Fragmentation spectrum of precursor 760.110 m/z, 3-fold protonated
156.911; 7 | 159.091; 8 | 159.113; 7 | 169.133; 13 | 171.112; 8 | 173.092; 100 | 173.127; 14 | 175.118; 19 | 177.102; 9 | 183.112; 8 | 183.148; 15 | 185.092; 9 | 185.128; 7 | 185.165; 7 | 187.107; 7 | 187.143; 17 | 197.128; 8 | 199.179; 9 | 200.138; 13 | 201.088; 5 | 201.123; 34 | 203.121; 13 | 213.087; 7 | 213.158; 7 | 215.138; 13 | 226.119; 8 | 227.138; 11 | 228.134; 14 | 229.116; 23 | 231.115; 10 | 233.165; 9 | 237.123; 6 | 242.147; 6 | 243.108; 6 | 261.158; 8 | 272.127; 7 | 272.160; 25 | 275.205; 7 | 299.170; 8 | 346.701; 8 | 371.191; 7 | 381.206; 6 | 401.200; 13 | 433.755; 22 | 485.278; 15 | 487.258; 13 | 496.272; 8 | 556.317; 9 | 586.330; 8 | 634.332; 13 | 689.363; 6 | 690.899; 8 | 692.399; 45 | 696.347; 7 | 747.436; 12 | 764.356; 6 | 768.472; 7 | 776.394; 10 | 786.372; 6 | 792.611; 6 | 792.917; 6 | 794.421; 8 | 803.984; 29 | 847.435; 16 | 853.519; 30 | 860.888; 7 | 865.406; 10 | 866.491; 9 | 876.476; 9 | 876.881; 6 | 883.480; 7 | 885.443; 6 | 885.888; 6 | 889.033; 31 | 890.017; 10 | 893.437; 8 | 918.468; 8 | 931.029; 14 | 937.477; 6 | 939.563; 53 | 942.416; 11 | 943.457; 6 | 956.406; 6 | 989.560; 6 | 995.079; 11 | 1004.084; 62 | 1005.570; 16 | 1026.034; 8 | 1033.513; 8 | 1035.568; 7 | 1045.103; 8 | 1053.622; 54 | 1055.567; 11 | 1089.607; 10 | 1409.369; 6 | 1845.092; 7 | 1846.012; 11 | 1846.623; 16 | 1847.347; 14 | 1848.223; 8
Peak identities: {"b2": 173.092, "b3": 272.160, "y2": 275.205, "b4": 401.200, "y5": 556.317, "y12^2": 690.899, "y13^2": 747.436, "y7": 768.472, "y14^2": 803.984, "y15^2": 853.519, "y16^2": 889.033, "y17^2": 939.563, "y18-18^2": 995.079, "y18^2": 1004.084, "y19-17^2": 1045.103, "y19^2": 1053.622}
Candidates, best first:
1. TAVETAVLLLRIDDIVSGHKK, high
Molecular formula: C101H176N28O31
Calculated monoisotopic mass: 2277.3056 Da
Share of listed intensity explained: 35%
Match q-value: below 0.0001

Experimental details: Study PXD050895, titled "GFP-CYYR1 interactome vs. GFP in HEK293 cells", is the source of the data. organism=Homo sapiens. Sample conditions: strain: HEK293; material: cell lysate; extract: GFP-Trap affinity pull-down. Protease: trypsin. Fragment spectra were generated by HCD and measured on Q Exactive HF-X.